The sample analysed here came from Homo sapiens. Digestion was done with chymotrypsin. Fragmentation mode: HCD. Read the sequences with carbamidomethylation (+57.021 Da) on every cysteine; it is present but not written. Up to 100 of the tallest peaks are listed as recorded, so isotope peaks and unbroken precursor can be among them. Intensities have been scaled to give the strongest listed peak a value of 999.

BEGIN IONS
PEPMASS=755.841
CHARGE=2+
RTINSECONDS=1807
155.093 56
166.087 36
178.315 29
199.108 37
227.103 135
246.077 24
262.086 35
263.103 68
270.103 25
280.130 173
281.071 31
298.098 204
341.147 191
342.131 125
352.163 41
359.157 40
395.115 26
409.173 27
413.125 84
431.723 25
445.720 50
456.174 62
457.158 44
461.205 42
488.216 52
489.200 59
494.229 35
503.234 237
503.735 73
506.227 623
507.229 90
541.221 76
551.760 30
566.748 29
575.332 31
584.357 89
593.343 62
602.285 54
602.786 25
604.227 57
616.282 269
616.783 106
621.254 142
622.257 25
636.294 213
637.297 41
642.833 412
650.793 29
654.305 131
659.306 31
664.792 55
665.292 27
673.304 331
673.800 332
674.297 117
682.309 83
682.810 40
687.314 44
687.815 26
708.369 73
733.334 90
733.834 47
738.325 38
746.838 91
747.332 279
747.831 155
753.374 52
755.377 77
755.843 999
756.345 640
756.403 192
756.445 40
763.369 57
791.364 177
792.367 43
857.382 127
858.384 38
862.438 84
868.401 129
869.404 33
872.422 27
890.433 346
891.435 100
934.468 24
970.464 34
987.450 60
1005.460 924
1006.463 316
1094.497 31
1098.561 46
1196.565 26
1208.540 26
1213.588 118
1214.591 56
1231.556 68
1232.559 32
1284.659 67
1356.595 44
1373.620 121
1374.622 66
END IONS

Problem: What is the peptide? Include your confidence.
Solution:
  HCDKLHVDPENF (99%)

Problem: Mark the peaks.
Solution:
mz,ion
166.087,y1
199.108,int PE-CO
227.103,int PE
263.103,y2-NH3
270.103,a2
280.130,y2
298.098,b2
341.147,int PEN
342.131,int DPE
352.163,int HVD
395.115,b3-H2O
409.173,y3
413.125,b3
445.720,b7++
456.174,int DPEN
488.216,y4-H2O
489.200,y4-NH3
494.229,b8-H2O++
503.234,b8++
503.735,b8++ iso1
506.227,y4
507.229,y4 iso1
541.221,b4
551.760,b9++
604.227,y5-NH3
616.282,b10++
616.783,b10++ iso1
621.254,y5
622.257,y5 iso1
636.294,b5-H2O
637.297,b5-H2O iso1
654.305,b5
664.792,b11-NH3++
665.292,b11-NH3++ iso1
673.304,b11++
673.800,b11++ iso1
674.297,b11++ iso2
687.314,y11++
687.815,y11++ iso1
746.838,precursor-H2O++
747.332,precursor-NH3++
747.831,precursor-NH3++ iso1
755.843,precursor++
756.345,precursor++ iso1
763.369,a6
791.364,b6
792.367,b6 iso1
857.382,y7
858.384,y7 iso1
862.438,a7
872.422,b7-H2O
890.433,b7
891.435,b7 iso1
970.464,y8
987.450,b8-H2O
1005.460,b8
1006.463,b8 iso1
1098.561,y9
1196.565,y10-NH3
1213.588,y10
1214.591,y10 iso1
1231.556,b10
1232.559,b10 iso1
1356.595,y11-NH3
1373.620,y11
1374.622,y11 iso1

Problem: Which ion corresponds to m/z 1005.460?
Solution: m/z 1005.460 represents b8, namely the first 8 residues (HCDKLHVD), charge 1+.

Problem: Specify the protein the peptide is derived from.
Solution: Hemoglobin subunit delta (HBD, P02042), residues 93 to 104; number of other genes with the same peptide: 6.